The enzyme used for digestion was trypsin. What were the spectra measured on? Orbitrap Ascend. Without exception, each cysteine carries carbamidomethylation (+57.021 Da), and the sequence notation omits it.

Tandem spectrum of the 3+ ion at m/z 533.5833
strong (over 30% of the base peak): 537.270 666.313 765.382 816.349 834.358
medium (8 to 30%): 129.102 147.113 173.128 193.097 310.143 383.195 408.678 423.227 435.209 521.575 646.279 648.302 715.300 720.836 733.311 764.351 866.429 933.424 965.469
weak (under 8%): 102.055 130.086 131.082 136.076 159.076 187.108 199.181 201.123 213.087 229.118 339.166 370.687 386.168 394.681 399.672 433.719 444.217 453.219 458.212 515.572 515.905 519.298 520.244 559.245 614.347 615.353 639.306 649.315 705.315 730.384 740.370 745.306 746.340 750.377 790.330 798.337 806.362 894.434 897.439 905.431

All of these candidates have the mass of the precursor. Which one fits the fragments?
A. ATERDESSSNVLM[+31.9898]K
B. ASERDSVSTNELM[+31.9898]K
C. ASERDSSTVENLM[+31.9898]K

C, peptide ASERDSSTVENLM[+31.9898]K.

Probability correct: 90%
Peak assignments: 666.313 is y5+; 834.358 is b8+; 765.382 is y6+; 816.349 is b8-H2O+; 537.270 is y4+; 310.143 is y2+; 733.311 is b7+; 648.302 is y5-H2O+; 764.351 is y13++; 866.429 is y7+; 715.300 is b7-H2O+; 646.279 is b6+; 173.128 is int TV-CO; 720.836 is y12++; 933.424 is b9+; 423.227 is y3+; 408.678 is b8-H2O++; 383.195 is y6++; 147.113 is y1+; 129.102 is y1-H2O+; 806.362 is a8+; 201.123 is int TV; 159.076 is b2+; 705.315 is a7+; 130.086 is y1-NH3+; 433.719 is y7++; 102.055 is immonium E; 559.245 is b5+; 458.212 is b9-H2O++; 520.244 is y4-NH3+; 131.082 is a2+; 444.217 is b4+; 229.118 is int VE; 905.431 is a9+